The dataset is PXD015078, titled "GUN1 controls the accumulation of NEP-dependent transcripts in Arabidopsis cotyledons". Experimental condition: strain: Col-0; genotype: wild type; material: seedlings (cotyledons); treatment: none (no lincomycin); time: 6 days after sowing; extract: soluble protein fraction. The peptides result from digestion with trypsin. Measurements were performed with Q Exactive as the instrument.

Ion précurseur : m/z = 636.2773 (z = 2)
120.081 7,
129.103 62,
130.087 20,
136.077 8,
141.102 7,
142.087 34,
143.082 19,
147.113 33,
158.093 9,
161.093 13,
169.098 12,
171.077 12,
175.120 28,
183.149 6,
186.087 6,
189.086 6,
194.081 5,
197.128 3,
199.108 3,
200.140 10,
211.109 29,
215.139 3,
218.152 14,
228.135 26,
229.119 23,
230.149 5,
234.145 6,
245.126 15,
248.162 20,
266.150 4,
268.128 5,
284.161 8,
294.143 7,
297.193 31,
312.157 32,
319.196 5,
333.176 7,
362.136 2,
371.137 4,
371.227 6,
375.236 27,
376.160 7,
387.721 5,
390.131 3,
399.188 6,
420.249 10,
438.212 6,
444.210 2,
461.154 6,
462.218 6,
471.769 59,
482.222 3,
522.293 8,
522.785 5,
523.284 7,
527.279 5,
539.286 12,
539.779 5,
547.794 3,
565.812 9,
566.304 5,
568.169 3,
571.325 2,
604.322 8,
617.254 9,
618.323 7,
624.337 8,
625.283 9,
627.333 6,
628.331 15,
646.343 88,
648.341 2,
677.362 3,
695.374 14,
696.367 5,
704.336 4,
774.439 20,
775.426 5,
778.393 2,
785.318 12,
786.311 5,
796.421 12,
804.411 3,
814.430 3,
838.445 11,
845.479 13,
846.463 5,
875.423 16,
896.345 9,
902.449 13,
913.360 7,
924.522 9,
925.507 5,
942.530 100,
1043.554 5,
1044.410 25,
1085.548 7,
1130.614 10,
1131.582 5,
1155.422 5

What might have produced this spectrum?
VQMQC[Carbamidomethyl]YEDAK, probability 99%

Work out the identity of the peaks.
129.103 = y1-H2O; 147.113 = y1; 211.109 = b2-NH3; 228.135 = b2; 1044.410 = y8; 130.087 = y1-NH3; 218.152 = y2; 785.318 = y6; 200.140 = a2; 896.345 = y7-NH3; 625.283 = y5; 136.077 = imm Y; 333.176 = y3; 913.360 = y7; 462.218 = y4; 444.210 = y4-H2O